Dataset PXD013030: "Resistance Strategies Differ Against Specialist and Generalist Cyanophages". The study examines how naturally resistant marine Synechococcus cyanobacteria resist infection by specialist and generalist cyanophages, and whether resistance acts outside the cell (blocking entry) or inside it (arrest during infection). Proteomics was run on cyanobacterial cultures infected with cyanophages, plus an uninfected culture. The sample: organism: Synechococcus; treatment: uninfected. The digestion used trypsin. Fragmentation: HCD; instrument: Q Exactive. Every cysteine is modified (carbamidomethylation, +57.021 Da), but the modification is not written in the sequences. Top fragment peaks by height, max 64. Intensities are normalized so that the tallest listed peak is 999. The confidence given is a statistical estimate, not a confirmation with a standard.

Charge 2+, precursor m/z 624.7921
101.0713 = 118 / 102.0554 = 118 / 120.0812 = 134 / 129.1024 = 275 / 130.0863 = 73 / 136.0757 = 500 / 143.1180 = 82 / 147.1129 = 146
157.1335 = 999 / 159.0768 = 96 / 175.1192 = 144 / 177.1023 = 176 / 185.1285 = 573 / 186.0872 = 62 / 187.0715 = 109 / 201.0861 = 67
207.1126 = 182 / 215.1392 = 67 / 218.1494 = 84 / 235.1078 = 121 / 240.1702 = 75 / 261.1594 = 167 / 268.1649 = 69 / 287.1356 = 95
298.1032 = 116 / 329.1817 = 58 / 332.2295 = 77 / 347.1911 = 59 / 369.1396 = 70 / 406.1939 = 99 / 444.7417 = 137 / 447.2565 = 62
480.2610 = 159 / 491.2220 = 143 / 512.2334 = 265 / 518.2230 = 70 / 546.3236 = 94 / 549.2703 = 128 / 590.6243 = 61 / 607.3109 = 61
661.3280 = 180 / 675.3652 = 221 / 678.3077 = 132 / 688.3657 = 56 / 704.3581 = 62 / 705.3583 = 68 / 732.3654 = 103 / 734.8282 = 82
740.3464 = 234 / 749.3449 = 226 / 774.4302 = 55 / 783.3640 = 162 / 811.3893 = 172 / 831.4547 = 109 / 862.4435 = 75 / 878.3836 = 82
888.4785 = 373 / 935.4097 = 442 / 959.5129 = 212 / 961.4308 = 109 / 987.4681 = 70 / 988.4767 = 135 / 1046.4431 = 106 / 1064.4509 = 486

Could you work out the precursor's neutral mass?
1247.570 Da, found by subtracting 1.00728 from the m/z and multiplying the difference by 2.

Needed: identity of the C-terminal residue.
Lysine, symbol K.

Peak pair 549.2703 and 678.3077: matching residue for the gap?
Gap 129.0374: glutamate (E), residue mass 129.0426.

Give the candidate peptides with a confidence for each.
ALEGEAEW(ox)EAK 0.90

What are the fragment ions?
[(147.1129, "y1"), (218.1494, "y2"), (347.1911, "y3"), (549.2703, "y4"), (678.3077, "y5"), (749.3449, "y6"), (878.3836, "y7"), (935.4097, "y8"), (1064.4509, "y9"), (185.1285, "b2"), (129.1024, "y1-H2O"), (130.0863, "y1-NH3"), (329.1817, "y3-H2O"), (1046.4431, "y9-H2O"), (157.1335, "a2"), (102.0554, "Imm-E")]

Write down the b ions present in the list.
b2.